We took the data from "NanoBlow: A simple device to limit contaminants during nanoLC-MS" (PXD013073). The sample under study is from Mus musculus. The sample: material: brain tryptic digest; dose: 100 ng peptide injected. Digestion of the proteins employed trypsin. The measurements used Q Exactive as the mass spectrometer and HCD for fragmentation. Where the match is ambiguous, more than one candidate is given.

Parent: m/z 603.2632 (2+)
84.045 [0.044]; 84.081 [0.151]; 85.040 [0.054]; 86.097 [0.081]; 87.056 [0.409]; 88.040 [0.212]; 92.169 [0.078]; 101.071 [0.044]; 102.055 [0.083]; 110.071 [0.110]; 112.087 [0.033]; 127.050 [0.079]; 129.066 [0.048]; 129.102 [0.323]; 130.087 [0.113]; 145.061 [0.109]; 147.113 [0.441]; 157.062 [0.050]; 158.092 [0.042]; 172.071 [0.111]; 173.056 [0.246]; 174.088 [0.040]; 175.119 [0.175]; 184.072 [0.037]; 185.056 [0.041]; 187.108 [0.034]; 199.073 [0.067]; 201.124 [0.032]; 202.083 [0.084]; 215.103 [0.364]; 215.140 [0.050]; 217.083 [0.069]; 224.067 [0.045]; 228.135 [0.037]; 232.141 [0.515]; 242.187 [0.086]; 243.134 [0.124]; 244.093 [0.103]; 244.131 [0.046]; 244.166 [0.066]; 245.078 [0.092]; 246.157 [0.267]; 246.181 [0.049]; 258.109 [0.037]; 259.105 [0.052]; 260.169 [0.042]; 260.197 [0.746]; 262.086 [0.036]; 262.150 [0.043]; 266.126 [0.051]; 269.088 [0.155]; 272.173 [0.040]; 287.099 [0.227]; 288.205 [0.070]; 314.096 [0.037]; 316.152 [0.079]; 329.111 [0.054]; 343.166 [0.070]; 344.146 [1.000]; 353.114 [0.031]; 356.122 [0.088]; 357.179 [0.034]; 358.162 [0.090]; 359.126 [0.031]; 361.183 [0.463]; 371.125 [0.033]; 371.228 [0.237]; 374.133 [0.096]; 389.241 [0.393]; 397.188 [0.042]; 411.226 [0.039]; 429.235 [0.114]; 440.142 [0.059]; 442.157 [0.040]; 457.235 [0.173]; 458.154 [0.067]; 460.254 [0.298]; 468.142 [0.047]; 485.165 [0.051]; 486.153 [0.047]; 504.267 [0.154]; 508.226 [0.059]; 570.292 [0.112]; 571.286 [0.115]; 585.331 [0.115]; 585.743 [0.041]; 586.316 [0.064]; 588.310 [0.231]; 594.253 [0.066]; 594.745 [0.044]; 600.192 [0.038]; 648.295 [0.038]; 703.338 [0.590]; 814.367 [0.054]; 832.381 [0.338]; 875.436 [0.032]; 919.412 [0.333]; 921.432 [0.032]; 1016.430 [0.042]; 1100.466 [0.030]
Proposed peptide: DGNSEDQVEGR
How sure: firm, 99%
Modified residues: none | Elemental formula: C45H72N16O23 | Calculated monoisotopic mass: 1204.4956 Da | Precursor error: +13.4 ppm | Cleavages seen: 9 of 10 | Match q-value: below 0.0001 | Source protein: Protein phosphatase 1 regulatory subunit 1B (Ppp1r1b, Q60829) | Order not fixed by the main ion series: D1-G2
Fragment ions:
84.045  imm E-H2O
87.056  imm N
88.040  a1+
101.071  imm Q
102.055  imm E
112.087  imm R-NH3
145.061  a2+
158.092  y1-NH3+
173.056  b2+
175.119  y1+
232.141  y2+
259.105  a3+
269.088  b3-H2O+
287.099  b3+
356.122  b4-H2O+
357.179  QVE internal
361.183  y3+
374.133  b4+
460.254  y4+
485.165  b5-H2O+
486.153  b5-NH3+
508.226  y9-H2O++
571.286  y5-NH3+
588.310  y5+
594.253  parent-H2O++
594.745  parent-NH3++
600.192  b6-H2O+
703.338  y6+
814.367  y7-H2O+
832.381  y7+
919.412  y8+
1016.430  y9-NH3+